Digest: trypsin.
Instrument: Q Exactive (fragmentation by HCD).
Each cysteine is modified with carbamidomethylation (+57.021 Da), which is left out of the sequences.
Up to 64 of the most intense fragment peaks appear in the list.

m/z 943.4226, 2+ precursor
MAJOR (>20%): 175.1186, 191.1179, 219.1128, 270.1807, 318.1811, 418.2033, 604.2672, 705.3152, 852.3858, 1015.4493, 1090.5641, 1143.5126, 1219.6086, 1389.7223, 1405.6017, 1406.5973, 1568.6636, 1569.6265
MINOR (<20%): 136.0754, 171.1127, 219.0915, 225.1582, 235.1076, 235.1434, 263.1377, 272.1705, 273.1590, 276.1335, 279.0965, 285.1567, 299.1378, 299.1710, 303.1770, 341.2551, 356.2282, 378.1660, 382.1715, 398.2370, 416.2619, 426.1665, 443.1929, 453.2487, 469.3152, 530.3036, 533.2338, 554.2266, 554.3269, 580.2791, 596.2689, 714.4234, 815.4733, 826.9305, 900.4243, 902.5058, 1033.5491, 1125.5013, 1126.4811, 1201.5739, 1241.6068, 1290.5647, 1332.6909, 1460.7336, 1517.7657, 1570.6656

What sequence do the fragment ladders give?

Precursor: m/z 943.4226; charge: 2+; neutral mass: 1884.831 Da.

y-ion ladder, read starting at the C-terminus, from H2O plus a proton (19.018):
y1 175.1186: +156.1008 = R
y? 418.2033: +243.0847 = a gap that fits D + Q, or E + N, or G + W (order open)
y? 533.2338: +115.0305 = D
y? 604.2672: +71.0334 = A
y? 705.3152: +101.0480 = T
y? 852.3858: +147.0706 = F
y? 1015.4493: +163.0635 = Y
y? 1143.5126: +128.0633 = Q
y? 1290.5647: +147.0521 = F
y? 1405.6017: +115.0370 = D
y? 1568.6636: +163.0619 = Y
The gap from the last y ion to the whole peptide (MH+) is 317.17, which corresponds to residues not identified by this step

The b-ion series, read from the N-terminus, with a start of 1.007 (one proton):
b2 219.1128: +218.1055 = a gap that fits A + F (order open)
b3 318.1811: +99.0683 = V
b5 596.2689: +278.0878 = a gap that fits D + Y, or M + M(+15.99) (order open)

These steps get as far as <218.1055>VYDFQYFTAD<243.0847>R, leaving the gaps open.

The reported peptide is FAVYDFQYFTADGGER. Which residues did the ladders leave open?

The gap of 218.1055 is FA, calculated 218.106.
The gap of 243.0847 is GGE, calculated 243.086.
Its calculated mass is 1884.832 Da, and the precursor gives 1884.831.

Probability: 0.99
Annotation: immonium Y 136.08, y1 175.12, a2 191.12, b2 219.11, int(VY-CO) 235.14, int(VY) 263.14, int(FQ) 276.13, int(YD) 279.10, b3 318.18, int(VYD) 378.17, y4 418.20, int(YDF) 426.17, y5 533.23, int(YDFQ) 554.23, b5 596.27, y6 604.27, y7 705.32, y8 852.39, y9 1015.45, y10-H2O 1125.50, y10-NH3 1126.48, y10 1143.51, y11 1290.56, y12 1405.60, y12+i 1406.60, y13 1568.66
Probable second peptide in the scan: IGVVGAGIEGMSTAINIQR (2+, m/z 943.51): b2 171.11, b3 270.18, y2 303.18, y3 416.26, y4 530.30, b7 554.33, y6 714.42, y7 815.47, y8 902.51, y9 1033.55, y10 1090.56, y11 1219.61, y12 1332.69, y13 1389.72, y15 1517.77